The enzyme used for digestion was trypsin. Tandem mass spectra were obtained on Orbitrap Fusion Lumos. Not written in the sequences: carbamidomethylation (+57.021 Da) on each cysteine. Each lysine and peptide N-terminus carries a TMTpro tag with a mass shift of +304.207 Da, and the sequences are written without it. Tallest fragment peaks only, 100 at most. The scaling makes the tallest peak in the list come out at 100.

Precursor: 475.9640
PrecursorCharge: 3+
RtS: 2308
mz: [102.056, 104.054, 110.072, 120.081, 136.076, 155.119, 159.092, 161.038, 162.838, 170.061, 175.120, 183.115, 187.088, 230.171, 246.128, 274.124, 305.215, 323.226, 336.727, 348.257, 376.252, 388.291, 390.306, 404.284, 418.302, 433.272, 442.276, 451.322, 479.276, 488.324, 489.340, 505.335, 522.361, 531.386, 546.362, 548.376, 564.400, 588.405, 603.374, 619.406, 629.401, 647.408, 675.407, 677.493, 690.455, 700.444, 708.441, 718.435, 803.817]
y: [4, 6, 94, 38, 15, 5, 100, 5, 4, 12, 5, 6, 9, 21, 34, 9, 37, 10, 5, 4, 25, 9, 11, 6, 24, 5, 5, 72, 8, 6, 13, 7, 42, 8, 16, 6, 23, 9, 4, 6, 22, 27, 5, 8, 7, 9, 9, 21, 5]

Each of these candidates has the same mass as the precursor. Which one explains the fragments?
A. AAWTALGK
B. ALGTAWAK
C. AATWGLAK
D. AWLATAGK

B, that is, ALGTAWAK.

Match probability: 0.99
Peak identities: 159.092 W immonium, 305.215 whole tag, 348.257 a1, 376.252 b1, 451.322 y1, 489.340 b2, 505.335 y2-NH3, 522.361 y2, 546.362 b3, 629.401 b4-H2O, 647.408 b4, 690.455 a5, 700.444 b5-H2O, 708.441 y3, 718.435 b5